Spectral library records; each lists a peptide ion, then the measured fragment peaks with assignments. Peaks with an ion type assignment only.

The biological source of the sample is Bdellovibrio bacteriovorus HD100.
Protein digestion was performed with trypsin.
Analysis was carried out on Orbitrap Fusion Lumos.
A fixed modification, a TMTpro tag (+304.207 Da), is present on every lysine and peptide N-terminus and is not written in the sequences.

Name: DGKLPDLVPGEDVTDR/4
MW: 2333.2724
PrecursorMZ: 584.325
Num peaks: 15
213.087 75 int PD
284.124 34 int PGE
305.214 102 tag ion
391.192 36 y3
399.150 57 int PGED
444.706 323 y8²⁺
455.286 216 b3²⁺
490.260 121 y4
511.827 347 b4²⁺
605.289 82 y5
617.867 999 b6²⁺
674.408 408 b7²⁺
723.944 111 b8²⁺
791.351 298 y7
888.403 546 y8
Reliability: 0.99

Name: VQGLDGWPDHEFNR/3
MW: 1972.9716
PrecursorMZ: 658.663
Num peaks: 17
159.091 789 immonium W
305.214 245 tag ion
351.669 354 y5²⁺
376.288 125 a1
404.283 475 b1
436.230 240 y3
457.708 282 y7²⁺
479.189 113 int PDHE
532.341 275 b2
565.273 326 y4
589.360 560 b3
702.329 769 y5
702.444 146 b4
817.358 179 y6
817.472 403 b5
874.493 579 b6
914.408 999 y7
Reliability: 0.99